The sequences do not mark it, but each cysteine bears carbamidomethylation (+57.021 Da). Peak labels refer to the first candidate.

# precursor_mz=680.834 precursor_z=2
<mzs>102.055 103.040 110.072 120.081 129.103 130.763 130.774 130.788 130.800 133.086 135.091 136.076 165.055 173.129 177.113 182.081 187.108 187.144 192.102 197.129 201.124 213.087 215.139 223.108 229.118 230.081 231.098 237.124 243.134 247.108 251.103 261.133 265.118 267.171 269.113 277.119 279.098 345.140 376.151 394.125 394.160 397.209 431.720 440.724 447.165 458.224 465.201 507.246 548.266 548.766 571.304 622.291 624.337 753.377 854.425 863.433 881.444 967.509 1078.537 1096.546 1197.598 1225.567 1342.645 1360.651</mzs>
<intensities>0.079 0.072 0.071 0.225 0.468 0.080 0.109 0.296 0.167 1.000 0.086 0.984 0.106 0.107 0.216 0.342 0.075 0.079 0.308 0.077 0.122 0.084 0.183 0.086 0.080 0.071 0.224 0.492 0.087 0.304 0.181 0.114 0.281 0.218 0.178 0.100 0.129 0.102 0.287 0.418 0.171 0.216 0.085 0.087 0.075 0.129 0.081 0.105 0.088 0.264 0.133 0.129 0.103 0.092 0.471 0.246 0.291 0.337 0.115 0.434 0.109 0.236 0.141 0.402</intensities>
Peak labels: 136.076 is imm(Y), 237.124 is a2+, 854.425 is y7+, 1096.546 is y9+, 182.081 is y1+, 967.509 is y8+, 247.108 is b2-H2O+, 376.151 is b3-H2O+, 265.118 is b2+, 397.209 is y3+, 251.103 is y2-H2O+, 269.113 is y2+, 394.160 is b3+, 458.224 is int(LTEN), 1078.537 is y9-H2O+, 1197.598 is y10+, 507.246 is b4+, 624.337 is y5+, 345.140 is int(TEN), 753.377 is y6+, 102.055 is imm(E)
Possible identities:
1. YTELTENLKSY (prob. 0.99)
Modifications: none | Bond coverage: 9 of 10 | Protein: Methylcytosine dioxygenase TET1 (TET1, Q8NFU7) | Residues: 1534-1544 | Species: Homo sapiens | Observed mass: 1359.653 Da

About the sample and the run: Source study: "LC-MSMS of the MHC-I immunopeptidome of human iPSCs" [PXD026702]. The specimen is from Homo sapiens. Sample conditions: strain: Fibro-iPSC; material: cells; treatment: interferon gamma; dose: 40 ng/mL; time: 72 hours; extract: MHC class I immunoprecipitation (W6/32). The peptides were measured without protease digestion. MS used: Q Exactive HF.